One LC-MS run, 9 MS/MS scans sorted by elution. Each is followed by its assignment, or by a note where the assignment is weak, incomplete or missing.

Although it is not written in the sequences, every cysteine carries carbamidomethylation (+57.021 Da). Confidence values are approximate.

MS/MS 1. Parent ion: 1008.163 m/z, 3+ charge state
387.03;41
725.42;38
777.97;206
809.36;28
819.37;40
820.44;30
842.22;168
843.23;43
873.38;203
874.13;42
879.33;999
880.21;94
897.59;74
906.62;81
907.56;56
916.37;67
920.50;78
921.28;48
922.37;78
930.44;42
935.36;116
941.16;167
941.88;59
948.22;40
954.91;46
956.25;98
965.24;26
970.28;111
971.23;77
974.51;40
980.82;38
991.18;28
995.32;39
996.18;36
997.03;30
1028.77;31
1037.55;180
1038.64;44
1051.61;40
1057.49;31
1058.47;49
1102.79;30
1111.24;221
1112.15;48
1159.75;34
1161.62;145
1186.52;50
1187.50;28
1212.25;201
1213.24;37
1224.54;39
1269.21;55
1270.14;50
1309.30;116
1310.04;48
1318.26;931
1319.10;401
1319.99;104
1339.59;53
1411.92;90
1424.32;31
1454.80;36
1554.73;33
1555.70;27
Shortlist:
1) ISGEPDTTFYVEKPATVEHTCATVVNR selected as M+1: 99%
Modified residues: only the fixed ones; Neutral mass: 3021.467 Da (M+1 peak); Order not fixed by the main ion series: G3-E4, P5-D6, P14-V17, C21-N26
What each peak is: 777.97 [y14++], 819.37 [y7+], 842.22 [y15++], 879.33 [y23+++], 906.62 [y16++], 920.50 [y8+], 930.44 [b9-H2O+], 935.36 [y25-H2O+++], 941.16 [y25+++], 956.25 [y17++], 970.28 [y26+++], 1037.55 [y18++], 1051.61 [b19++], 1057.49 [y9+], 1111.24 [y19++], 1161.62 [y20++], 1186.52 [y10+], 1187.50 [y10+ 13C], 1212.25 [y21++], 1318.26 [y23++], 1339.59 [b12+], 1424.32 [b26++], 1454.80 [y26++], 1554.73 [y14+], 1555.70 [y14+ 13C]

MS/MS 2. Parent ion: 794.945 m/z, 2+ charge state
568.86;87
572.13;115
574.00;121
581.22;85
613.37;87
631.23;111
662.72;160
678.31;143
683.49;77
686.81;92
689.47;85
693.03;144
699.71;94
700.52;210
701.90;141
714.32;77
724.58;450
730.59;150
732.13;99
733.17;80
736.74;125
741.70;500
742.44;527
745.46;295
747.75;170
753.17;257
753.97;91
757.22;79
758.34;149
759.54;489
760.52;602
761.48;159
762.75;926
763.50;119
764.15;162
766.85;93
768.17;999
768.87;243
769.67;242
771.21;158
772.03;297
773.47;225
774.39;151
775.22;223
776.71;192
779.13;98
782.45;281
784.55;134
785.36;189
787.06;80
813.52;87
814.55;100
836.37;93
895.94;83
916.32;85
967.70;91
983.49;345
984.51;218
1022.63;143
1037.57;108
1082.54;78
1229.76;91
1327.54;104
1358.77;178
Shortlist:
1) TKEM[+15.9949]VGILSAINAPK selected as M+1: 85%
2) other: 15%
Modified residues: oxidation on M4; Organism: Eubacterium limosum; Neutral mass: 1587.875 Da (M+1 peak); Order not fixed by the main ion series: T1-K2, G6-I7, A10-K15
What each peak is: 613.37 [y6+], 683.49 [y7-NH3+], 700.52 [y7+], 757.22 [b7-H2O+], 758.34 [b7-NH3+], 785.36 [prec-H2O++], 813.52 [y8+], 983.49 [y10+], 984.51 [y10+ 13C], 1082.54 [y11+], 1229.76 [y12+], 1358.77 [y13+]

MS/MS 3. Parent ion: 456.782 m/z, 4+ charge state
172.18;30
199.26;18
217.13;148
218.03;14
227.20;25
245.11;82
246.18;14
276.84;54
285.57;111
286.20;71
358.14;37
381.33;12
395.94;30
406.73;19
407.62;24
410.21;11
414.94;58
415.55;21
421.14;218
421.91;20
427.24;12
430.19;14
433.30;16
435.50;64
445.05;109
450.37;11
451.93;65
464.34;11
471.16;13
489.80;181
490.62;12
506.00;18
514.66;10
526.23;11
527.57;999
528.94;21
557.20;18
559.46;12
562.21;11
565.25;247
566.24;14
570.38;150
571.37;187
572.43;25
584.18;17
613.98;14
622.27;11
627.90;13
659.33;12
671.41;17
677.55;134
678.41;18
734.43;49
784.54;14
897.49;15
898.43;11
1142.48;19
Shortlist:
1) MIIIGEKLN[+0.9840]GAIPVVKK: 70%
2) other: 30%
Neutral mass: 1823.099 Da
What each peak is: 217.13 [a2+], 227.20 [b2-H2O+], 245.11 [b2+], 285.57 [y5++], 358.14 [b3+], 451.93 [y13+++], 489.80 [y14+++], 527.57 [y15+++], 565.25 [y16+++], 570.38 [y5+], 571.37 [b11++], 677.55 [y13++], 734.43 [y14++]

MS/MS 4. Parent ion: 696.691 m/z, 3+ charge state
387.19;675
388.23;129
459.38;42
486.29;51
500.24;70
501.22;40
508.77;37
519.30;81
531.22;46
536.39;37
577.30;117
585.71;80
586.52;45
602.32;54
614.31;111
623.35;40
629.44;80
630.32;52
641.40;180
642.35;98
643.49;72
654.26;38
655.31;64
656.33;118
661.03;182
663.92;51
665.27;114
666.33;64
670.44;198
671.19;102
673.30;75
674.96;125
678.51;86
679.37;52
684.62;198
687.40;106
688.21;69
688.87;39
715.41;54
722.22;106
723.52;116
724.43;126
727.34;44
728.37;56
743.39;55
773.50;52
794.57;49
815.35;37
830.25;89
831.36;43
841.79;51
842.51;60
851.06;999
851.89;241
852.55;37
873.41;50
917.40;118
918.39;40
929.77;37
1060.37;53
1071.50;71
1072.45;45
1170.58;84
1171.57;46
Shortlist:
1) VETVLVTDDVVSSENIPDR selected as M+1: 99%
Modified residues: none; Neutral mass: 2087.051 Da (M+1 peak); Order not fixed by the main ion series: V1-L5, T7-V10, P17-R19
What each peak is: 387.19 [y3+], 388.23 [y3+ 13C], 500.24 [y4+], 508.77 [y9++], 536.39 [b10++], 577.30 [b11-H2O++ or b11-NH3++], 614.31 [y5+], 623.35 [b6-H2O+], 629.44 [b12++], 641.40 [b6+], 642.35 [b6+ 13C], 724.43 [b7-H2O+], 728.37 [b14-H2O++], 743.39 [y6+], 773.50 [y14++], 794.57 [b15++], 830.25 [y7+ or y15++], 851.06 [b16++], 917.40 [y8+], 918.39 [y8+ 13C], 1071.50 [b10+], 1072.45 [b10+ 13C], 1170.58 [b11+], 1171.57 [b11+ 13C]

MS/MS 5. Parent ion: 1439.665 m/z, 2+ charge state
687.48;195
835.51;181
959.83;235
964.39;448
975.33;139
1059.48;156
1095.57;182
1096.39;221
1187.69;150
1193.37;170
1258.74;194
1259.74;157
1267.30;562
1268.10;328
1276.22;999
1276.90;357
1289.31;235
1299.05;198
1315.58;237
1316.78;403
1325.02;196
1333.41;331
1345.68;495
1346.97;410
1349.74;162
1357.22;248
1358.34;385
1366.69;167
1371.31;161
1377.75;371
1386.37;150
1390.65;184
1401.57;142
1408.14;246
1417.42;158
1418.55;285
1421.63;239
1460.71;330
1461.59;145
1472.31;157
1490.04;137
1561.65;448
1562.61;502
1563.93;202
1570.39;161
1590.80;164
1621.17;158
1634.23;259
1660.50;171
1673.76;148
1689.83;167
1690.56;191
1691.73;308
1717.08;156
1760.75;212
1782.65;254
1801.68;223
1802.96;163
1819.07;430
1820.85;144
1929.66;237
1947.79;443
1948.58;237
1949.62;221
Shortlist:
1) VINPETYIEQETDSYMEMNTTQIK selected as M+1: 99%
Modified residues: none; Organism: Eubacterium limosum; Neutral mass: 2877.315 Da (M+1 peak); Order not fixed by the main ion series: V1-I2, P4-I8, M18-K24
What each peak is: 835.51 [y7+], 964.39 [y8+], 1059.48 [b9+], 1095.57 [y9+], 1187.69 [b10+], 1258.74 [y10+], 1259.74 [y10+ 13C], 1276.22 [y21++], 1316.78 [b11+], 1333.41 [y22++], 1345.68 [y11+], 1460.71 [y12+], 1461.59 [y12+ 13C], 1561.65 [y13+], 1562.61 [y13+ 13C], 1673.76 [y14-NH3+], 1690.56 [y14+], 1782.65 [b15+], 1801.68 [y15-NH3+], 1819.07 [y15+], 1947.79 [y16+]

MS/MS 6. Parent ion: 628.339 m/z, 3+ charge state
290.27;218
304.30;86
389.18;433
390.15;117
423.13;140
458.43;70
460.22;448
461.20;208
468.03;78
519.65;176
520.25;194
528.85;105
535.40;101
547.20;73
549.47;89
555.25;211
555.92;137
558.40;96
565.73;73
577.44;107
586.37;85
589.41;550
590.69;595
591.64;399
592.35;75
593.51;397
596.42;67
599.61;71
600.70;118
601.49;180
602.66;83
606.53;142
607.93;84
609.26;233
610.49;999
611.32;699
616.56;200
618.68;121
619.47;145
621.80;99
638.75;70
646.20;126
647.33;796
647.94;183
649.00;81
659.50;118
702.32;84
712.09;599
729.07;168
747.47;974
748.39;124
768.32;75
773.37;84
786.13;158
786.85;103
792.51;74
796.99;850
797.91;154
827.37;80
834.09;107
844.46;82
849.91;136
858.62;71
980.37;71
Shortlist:
1) LAGALSPEEAVAALEAVDR selected as M+1: 99%
Modified residues: none; Organism: Eubacterium limosum; Neutral mass: 1881.995 Da (M+1 peak); Order not fixed by the main ion series: L1-L5, S6-P7, E8-V11, D18-R19
What each peak is: 290.27 [y2+], 389.18 [y3+], 390.15 [y3+ 13C], 460.22 [y4+], 589.41 [y5+], 590.69 [b13++], 592.35 [b7-H2O+], 610.49 [b7+], 647.33 [b14++], 712.09 [b15++], 729.07 [y14++], 747.47 [b16++], 773.37 [y7+], 796.99 [b17++], 844.46 [y8+]

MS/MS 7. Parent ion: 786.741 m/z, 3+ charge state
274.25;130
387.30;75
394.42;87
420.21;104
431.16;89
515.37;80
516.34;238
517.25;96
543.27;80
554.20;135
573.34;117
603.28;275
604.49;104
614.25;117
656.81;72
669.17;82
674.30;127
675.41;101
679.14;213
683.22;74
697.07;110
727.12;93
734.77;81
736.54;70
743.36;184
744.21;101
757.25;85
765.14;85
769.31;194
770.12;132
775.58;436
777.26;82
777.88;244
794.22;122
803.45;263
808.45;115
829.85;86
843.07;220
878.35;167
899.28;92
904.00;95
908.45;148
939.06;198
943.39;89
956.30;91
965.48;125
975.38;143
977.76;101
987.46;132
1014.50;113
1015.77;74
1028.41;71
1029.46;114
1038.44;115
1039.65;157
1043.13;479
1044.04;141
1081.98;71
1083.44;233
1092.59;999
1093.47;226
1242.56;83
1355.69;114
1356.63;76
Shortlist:
1) SNEVLAEN[+0.9840]GIDVISIEASELVR: 90%
Modified residues: deamidation on N8; Organism: Eubacterium limosum; Neutral mass: 2357.201 Da; Order not fixed by the main ion series: S1-E3, N8-I10, D11-V12, S14-I15
What each peak is: 274.25 [y2+], 387.30 [y3+], 516.34 [y4+], 517.25 [y4+ 13C], 543.27 [b5+], 603.28 [y5+], 614.25 [b6+], 656.81 [y12-H2O++], 674.30 [y6+], 743.36 [b7+], 744.21 [b7+ 13C], 803.45 [y7+], 808.45 [y15++], 843.07 [b16++], 878.35 [b17++], 908.45 [y17++], 965.48 [y18++], 1014.50 [y19++], 1028.41 [b10+], 1043.13 [b20++], 1092.59 [b21++], 1242.56 [b12+], 1355.69 [b13+], 1356.63 [b13+ 13C]

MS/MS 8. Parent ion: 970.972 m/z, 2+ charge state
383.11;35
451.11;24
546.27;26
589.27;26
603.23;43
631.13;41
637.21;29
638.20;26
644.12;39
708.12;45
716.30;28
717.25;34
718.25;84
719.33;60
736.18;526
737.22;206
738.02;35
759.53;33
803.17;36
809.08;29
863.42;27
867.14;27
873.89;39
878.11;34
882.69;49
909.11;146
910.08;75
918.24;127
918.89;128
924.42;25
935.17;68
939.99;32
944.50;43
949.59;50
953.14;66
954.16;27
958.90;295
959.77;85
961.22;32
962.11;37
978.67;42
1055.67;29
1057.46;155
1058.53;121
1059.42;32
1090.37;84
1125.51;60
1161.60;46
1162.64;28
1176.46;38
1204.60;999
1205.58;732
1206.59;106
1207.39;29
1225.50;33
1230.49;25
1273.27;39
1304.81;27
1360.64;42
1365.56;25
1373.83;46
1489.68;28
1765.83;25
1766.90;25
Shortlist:
1) DYGDEGVPEYVISELVR selected as M+1: 99%
Modified residues: none; Neutral mass: 1939.929 Da (M+1 peak); Order not fixed by the main ion series: D1-D4, P8-E9, S13-V16
What each peak is: 451.11 [b4+], 603.23 [y5+], 637.21 [b6+], 708.12 [a7+], 716.30 [y6+], 718.25 [b7-H2O+], 736.18 [b7+], 737.22 [b7+ 13C], 978.67 [y8+], 1090.37 [y9-NH3+], 1125.51 [b10+], 1204.60 [y10+], 1205.58 [y10+ 13C], 1360.64 [y12+], 1489.68 [y13+], 1765.83 [b16+], 1766.90 [b16+ 13C]

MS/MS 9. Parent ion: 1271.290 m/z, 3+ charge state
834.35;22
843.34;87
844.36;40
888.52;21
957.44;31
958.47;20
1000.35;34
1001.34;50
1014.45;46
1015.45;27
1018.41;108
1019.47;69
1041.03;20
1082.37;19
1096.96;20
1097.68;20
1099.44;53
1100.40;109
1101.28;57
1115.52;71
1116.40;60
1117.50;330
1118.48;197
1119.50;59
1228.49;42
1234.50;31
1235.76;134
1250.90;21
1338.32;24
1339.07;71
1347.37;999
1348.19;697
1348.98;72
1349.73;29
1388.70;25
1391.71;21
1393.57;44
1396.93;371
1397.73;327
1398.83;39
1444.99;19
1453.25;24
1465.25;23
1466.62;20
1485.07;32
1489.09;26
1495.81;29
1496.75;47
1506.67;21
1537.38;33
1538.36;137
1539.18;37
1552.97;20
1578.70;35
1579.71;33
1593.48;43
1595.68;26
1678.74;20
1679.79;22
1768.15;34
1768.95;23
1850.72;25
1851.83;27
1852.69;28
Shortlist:
1) LANGDSFEAIVPQYLIDEQISDYITGNPDQNIEK selected as M+2: 90%
Modified residues: none; Organism: Eubacterium limosum; Neutral mass: 3810.848 Da (M+2 peak); Order not fixed by the main ion series: L1-E8, P12-Q13, Y14-S21, P28-K34
What each peak is: 834.35 [b8+], 843.34 [y7+], 844.36 [y7+ 13C], 957.44 [y8+], 958.47 [y8+ 13C], 1014.45 [y9+], 1015.45 [y9+ 13C], 1018.41 [b10+], 1019.47 [b10+ 13C], 1099.44 [b11-H2O+], 1100.40 [b11-NH3+ or b20-H2O++], 1115.52 [y10+], 1116.40 [y10+ 13C], 1117.50 [b11+], 1118.48 [b11+ 13C], 1228.49 [y11+], 1234.50 [y21++], 1347.37 [y23++], 1391.71 [y12+], 1396.93 [y24++], 1453.25 [y25++], 1506.67 [y13+]

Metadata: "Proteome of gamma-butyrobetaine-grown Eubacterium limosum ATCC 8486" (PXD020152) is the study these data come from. Sample from Eubacterium limosum. Protease used: trypsin. Recorded on Orbitrap Fusion. Low-resolution MS/MS; allow 0.5 m/z on fragment masses.